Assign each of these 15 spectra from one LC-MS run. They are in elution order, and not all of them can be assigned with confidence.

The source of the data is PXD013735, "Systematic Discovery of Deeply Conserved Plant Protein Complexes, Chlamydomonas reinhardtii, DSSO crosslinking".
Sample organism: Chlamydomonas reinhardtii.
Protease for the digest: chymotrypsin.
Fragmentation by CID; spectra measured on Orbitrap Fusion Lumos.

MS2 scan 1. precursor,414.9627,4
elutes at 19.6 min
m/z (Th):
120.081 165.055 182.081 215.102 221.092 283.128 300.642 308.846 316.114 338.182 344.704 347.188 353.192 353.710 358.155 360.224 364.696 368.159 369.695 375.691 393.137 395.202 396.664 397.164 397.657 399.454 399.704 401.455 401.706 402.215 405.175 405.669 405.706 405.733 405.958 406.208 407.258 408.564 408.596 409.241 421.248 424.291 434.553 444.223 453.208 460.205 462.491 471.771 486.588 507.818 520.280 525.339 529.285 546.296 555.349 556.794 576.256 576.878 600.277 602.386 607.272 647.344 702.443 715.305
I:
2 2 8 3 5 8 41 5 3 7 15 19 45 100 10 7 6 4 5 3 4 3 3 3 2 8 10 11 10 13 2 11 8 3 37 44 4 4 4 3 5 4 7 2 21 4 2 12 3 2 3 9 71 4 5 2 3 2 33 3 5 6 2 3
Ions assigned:
182.081 → y1 +Y
338.182 → y2 +R
453.208 → y3 +D
600.277 → y4 +F
300.642 → y4++
715.305 → y5 +D
358.155 → y5++
421.248 → b9++
471.771 → b10++ +T
529.285 → b11++ +D
353.192 → b11+++
402.215 → b12+++ +F
520.280 → b11-H2O++
120.081 → Imm-F
Top hit: AKQAAKAATTDFDRY
Estimated confidence: 90%
Modifications: none

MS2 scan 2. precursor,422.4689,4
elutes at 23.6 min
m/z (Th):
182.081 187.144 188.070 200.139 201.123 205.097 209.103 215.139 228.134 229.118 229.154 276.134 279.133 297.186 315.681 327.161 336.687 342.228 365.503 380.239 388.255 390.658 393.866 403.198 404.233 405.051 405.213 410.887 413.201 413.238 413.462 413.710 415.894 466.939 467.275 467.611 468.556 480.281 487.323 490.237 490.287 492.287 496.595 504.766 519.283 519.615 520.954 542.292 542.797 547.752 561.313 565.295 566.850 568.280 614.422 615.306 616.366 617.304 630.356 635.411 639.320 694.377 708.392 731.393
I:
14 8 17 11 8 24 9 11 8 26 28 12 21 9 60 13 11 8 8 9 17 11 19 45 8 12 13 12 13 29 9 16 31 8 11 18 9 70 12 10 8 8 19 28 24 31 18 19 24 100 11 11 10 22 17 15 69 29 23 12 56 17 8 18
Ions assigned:
182.081 → y1 +Y
480.281 → y4 +GKI
297.186 → y5++ +L
708.392 → y6 +D
490.237 → b9++
327.161 → b9+++
547.752 → b10++ +D
365.503 → b10+++
403.198 → b11+++ +L
Top hit: THAGRQQAEDLGKIY
Estimated confidence: 90%
Modifications: none

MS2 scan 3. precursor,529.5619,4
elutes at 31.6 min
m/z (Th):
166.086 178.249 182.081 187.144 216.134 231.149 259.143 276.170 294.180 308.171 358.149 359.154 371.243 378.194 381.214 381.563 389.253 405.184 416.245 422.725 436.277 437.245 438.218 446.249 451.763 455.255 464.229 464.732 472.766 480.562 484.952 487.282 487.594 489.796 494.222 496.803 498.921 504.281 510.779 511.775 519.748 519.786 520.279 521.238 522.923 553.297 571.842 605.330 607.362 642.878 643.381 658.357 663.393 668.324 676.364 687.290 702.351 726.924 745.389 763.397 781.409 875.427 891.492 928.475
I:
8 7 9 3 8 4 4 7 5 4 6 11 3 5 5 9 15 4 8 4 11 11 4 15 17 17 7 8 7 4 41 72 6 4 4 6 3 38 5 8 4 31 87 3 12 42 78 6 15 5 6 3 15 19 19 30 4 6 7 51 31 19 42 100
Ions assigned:
571.842 → y11++
381.563 → y11+++
607.362 → y12++ +A
642.878 → y13++ +A
726.924 → y15++ +PA
484.952 → y15+++
663.393 → b7
416.245 → b9++ +PA
451.763 → b10++ +A
487.282 → b11++ +A
643.381 → y13++ iso1
Top hit: RLPAPGAPAAAPPPAPAPARRL
Estimated confidence: 60%

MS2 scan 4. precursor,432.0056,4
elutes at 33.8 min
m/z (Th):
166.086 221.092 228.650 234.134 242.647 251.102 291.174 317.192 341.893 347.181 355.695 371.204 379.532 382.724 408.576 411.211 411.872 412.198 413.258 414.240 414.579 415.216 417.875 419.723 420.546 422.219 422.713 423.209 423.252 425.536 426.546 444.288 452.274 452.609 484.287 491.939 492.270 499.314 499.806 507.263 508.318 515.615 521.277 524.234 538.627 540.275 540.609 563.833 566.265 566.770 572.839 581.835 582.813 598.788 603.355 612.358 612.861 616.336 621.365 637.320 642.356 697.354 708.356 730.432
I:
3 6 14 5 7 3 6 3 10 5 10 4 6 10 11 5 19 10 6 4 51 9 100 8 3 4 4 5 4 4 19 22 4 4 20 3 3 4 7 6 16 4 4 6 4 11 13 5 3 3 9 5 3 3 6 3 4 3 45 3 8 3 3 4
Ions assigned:
166.086 → y1 +F
444.288 → y8++
508.318 → y9++ +Q
572.839 → y10++ +E
621.365 → y11++ +P
414.579 → y11+++
452.274 → y12+++ +L
371.204 → b4
484.287 → b5 +L
242.647 → b5++
291.174 → b6++ +P
355.695 → b7++ +E
419.723 → b8++ +Q
499.806 → y9-NH3++
563.833 → y10-H2O++
612.358 → y11-H2O++
234.134 → b5-NH3++
347.181 → b7-NH3++
411.211 → b8-NH3++
452.609 → y12+++ iso1
612.861 → y11-H2O++ iso1
Top hit: GKGQLPEQPVVVKAKF
Estimated confidence: 90%
Modifications: none

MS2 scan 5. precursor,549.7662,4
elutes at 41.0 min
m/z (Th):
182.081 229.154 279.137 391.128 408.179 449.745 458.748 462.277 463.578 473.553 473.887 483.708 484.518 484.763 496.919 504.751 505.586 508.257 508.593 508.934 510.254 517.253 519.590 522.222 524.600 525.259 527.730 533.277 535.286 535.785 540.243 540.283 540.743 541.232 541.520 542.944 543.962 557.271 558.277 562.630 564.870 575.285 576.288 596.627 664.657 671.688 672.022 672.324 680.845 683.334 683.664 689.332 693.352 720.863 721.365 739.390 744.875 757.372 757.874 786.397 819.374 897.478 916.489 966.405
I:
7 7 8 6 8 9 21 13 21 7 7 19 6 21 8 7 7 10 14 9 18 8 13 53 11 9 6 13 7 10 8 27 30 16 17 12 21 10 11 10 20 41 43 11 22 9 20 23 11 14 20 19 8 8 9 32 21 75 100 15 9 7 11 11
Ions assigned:
182.081 → y1 +Y
680.845 → y11++
744.875 → y12++ +Q
496.919 → y12+++
596.627 → y16+++
664.657 → y18+++ +GF
683.664 → y19+++ +G
672.324 → b19+++
Top hit: FGGFGGGQQEEEVRKGHTIY
Estimated confidence: 90%
Modifications: none

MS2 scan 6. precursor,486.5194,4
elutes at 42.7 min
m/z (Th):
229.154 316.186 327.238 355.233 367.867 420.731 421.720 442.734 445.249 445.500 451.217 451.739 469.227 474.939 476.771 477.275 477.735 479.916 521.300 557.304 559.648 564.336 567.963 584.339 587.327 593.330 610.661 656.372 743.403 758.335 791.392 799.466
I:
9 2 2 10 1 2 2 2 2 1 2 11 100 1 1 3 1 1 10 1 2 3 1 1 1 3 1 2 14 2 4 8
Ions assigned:
451.739 → y8++
567.963 → y15+++
610.661 → y16+++ +K
584.339 → b5
521.300 → b9++
559.648 → b15+++
593.330 → b16+++ +T
442.734 → y8-H2O++
Top hit: IKNLDKTIDAKALHDTF
Estimated confidence: 90%
Modifications: none

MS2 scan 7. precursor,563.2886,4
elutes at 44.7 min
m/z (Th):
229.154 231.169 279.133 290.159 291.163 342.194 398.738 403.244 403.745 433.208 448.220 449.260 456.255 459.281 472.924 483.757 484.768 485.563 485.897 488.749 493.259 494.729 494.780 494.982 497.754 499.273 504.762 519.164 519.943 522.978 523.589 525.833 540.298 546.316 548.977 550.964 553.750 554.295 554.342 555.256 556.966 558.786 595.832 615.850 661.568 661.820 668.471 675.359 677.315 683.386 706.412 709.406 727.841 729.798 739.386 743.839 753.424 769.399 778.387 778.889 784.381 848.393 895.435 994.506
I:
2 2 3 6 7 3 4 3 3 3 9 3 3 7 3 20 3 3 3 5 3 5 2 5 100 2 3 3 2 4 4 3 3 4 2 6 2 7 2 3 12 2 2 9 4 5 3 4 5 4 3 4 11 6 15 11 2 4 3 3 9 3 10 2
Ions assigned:
677.315 → y12++
727.841 → y13++ +T
485.563 → y13+++
784.381 → y14++ +I
456.255 → b4
683.386 → b6 +VQ
342.194 → b6++
398.738 → b7++ +I
449.260 → b8++ +T
558.786 → prec-H2O++++
485.897 → y13+++ iso1
Top hit: RALDVQITDAANESKDNVKY
Estimated confidence: 60%

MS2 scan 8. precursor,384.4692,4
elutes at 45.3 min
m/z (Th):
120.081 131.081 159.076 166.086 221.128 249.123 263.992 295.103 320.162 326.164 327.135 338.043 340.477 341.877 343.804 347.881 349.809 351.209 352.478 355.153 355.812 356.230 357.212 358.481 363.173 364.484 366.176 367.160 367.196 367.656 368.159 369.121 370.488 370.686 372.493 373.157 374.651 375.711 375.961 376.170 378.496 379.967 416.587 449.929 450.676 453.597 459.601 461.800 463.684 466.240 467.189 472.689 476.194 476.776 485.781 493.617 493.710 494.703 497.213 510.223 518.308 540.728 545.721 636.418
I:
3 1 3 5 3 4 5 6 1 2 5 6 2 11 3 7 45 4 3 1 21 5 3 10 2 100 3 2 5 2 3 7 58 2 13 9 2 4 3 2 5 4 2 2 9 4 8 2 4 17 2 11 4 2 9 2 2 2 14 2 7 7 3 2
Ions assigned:
466.240 → y3 +QRY
416.587 → y10+++
459.601 → y11+++ +E
159.076 → b2 +GT
485.781 → b9++
357.212 → b10+++ +V
476.776 → b9-H2O++
131.081 → a2
379.967 → prec-H2O++++
Top hit: GTEAKLKELVQRY
Estimated confidence: 85%
Modifications: none

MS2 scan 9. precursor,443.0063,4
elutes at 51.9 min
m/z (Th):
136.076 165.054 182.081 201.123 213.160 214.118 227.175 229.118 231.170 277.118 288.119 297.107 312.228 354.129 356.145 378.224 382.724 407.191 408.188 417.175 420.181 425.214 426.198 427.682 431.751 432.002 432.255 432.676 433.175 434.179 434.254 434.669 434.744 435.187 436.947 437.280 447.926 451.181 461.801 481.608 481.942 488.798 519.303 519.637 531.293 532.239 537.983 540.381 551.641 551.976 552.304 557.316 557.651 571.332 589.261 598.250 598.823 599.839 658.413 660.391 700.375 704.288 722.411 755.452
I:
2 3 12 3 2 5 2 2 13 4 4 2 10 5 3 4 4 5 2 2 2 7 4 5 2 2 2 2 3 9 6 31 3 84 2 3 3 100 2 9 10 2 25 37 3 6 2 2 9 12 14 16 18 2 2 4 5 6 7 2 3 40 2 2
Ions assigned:
382.724 → y6++
432.255 → y7++ +V
488.798 → y8++ +L
447.926 → y11+++ +EHV
481.608 → y12+++ +T
519.303 → y13+++ +I
557.316 → y14+++ +N
214.118 → b2 +VN
227.175 → y2-H2O
481.942 → y12+++ iso1
519.637 → y13+++ iso1
557.651 → y14+++ iso1
Top hit: VNITEHVLVPEHRIL
Estimated confidence: 90%
Modifications: none

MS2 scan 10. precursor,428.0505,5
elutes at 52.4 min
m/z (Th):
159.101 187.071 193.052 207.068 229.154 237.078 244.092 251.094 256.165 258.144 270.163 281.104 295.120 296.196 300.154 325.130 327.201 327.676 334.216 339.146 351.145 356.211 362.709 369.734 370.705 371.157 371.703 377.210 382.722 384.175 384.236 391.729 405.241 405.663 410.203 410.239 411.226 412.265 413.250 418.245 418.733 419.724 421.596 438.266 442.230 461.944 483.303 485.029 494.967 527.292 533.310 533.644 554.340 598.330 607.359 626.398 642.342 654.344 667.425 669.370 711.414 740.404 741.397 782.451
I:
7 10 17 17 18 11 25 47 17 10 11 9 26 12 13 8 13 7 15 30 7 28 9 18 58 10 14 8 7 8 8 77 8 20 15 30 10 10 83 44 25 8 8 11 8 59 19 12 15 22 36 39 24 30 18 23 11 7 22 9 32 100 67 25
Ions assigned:
229.154 → y2 +PL
607.359 → y10++
405.241 → y10+++
438.266 → y11+++ +V
461.944 → y12+++ +A
494.967 → y13+++ +V
533.310 → y14+++ +D
270.163 → b5++
654.344 → b6 +D
327.676 → b6++
377.210 → b7++ +V
296.196 → b3-NH3
533.644 → y14+++ iso1
Top hit: AKLPEDVAVVEHPPRRLPL
Estimated confidence: 90%
Modifications: none

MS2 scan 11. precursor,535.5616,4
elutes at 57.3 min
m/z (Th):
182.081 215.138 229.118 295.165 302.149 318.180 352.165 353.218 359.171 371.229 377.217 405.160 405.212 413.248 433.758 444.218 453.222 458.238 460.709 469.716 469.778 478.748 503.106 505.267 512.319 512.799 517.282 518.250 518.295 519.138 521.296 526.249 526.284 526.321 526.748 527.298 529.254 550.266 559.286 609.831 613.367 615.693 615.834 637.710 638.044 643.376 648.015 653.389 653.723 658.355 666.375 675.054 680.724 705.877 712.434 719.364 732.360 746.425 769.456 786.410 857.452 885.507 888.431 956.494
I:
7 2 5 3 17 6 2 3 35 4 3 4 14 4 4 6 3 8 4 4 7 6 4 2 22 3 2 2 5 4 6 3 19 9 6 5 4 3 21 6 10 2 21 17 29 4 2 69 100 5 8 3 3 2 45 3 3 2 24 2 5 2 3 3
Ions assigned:
182.081 → y1 +Y
295.165 → y2 +L
609.831 → y10++
666.375 → y11++ +I
637.710 → y17+++
680.724 → y18+++ +E
229.118 → b2 +VE
615.693 → b17+++
653.389 → b18+++ +L
638.044 → y17+++ iso1
653.723 → b18+++ iso1
Top hit: VEIKAPGIIARQSVREPLY
Estimated confidence: 90%
Modifications: none

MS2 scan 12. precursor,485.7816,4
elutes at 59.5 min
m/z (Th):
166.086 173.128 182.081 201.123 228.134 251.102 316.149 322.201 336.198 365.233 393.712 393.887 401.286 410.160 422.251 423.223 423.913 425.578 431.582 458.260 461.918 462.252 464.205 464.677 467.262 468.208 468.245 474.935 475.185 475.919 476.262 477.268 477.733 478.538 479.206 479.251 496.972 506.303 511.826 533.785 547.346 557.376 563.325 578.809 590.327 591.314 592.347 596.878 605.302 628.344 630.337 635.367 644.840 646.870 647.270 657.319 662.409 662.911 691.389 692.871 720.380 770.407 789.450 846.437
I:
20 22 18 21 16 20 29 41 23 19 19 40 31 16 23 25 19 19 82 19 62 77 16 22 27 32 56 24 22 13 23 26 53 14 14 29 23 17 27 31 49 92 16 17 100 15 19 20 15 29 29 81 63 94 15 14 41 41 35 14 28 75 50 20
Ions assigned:
401.286 → y3 +IRL
557.376 → y5 +GV
635.367 → y11++
423.913 → y11+++
336.198 → b6++
393.712 → b7++ +D
578.809 → b10++ +NKQ
628.344 → b11++ +V
461.918 → b12+++ +Q
462.252 → b12+++ iso1
Top hit: C(cam)KLLGVDNKQVQGVIRL
Estimated confidence: 90%
Modifications: carbamidomethylation on C1

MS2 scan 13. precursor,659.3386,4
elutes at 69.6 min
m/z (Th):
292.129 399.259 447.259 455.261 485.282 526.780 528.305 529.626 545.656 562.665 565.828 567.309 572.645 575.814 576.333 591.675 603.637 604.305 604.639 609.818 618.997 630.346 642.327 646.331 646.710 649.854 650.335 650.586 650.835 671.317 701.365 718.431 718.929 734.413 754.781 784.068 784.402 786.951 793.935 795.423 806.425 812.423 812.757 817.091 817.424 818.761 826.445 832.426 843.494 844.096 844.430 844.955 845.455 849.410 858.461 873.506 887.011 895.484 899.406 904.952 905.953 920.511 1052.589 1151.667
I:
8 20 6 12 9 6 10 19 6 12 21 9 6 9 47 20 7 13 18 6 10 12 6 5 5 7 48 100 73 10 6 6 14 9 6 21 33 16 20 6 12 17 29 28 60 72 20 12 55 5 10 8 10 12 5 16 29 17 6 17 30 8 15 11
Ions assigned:
795.423 → y14++
844.955 → y15++ +V
784.068 → y20+++
817.091 → y21+++ +V
701.365 → b12++
806.425 → b14++ +PL
784.402 → y20+++ iso1
817.424 → y21+++ iso1
845.455 → y15++ iso1
Top hit: NAVQDRFDVDIKPLPEKIDASTY
Estimated confidence: 90%
Modifications: none

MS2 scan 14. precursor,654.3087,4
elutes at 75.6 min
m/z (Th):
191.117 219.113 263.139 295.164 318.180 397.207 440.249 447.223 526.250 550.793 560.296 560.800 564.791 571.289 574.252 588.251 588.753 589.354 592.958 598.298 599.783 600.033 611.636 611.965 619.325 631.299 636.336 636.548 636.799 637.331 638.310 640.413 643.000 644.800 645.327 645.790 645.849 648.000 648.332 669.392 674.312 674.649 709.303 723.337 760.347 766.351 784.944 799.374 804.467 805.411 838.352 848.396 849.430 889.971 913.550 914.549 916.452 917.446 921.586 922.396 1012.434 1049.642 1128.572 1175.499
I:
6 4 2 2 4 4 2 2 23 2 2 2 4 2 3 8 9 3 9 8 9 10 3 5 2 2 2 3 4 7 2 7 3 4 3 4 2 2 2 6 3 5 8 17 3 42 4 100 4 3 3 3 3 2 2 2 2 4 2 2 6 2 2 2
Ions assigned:
560.296 → y10++
592.958 → y16+++
631.299 → y17+++ +D
674.312 → y18+++ +E
766.351 → y20+++ +EF
799.374 → y21+++ +V
599.783 → y21++++
848.396 → y22+++ +F
636.548 → y22++++
219.113 → b2 +AF
318.180 → b3 +V
447.223 → b4 +E
723.337 → b6 +FE
838.352 → b7 +D
191.117 → a2
560.800 → y10++ iso1
600.033 → y21++++ iso1
636.799 → y22++++ iso1
674.649 → y18+++ iso1
Top hit: AFVEFEDERDAADAVRGRDGIEF
Estimated confidence: 90%
Modifications: none

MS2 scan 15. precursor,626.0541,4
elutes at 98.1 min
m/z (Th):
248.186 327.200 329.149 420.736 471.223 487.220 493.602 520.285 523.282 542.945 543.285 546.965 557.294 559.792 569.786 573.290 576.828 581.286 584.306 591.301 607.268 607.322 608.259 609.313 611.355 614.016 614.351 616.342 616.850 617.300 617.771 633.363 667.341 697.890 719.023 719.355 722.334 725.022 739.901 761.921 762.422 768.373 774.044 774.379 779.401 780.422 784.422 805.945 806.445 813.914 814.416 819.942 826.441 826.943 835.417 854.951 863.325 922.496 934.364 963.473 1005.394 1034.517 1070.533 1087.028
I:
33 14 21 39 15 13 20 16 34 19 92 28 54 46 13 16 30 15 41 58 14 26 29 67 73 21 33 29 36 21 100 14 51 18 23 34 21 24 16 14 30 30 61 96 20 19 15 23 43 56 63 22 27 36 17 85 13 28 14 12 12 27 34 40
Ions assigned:
329.149 → y2 +FY
487.220 → y4 +TG
863.325 → y7 +NDM(ox)
934.364 → y8 +A
1005.394 → y9 +A
814.416 → b8
784.422 → b17++
819.942 → b18++ +A
1087.028 → b23++
739.901 → b16-H2O++
Top hit: VVDARSDAVAAIAASVAANDM(ox)TGFY
Estimated confidence: 90%
Modifications: oxidation on M21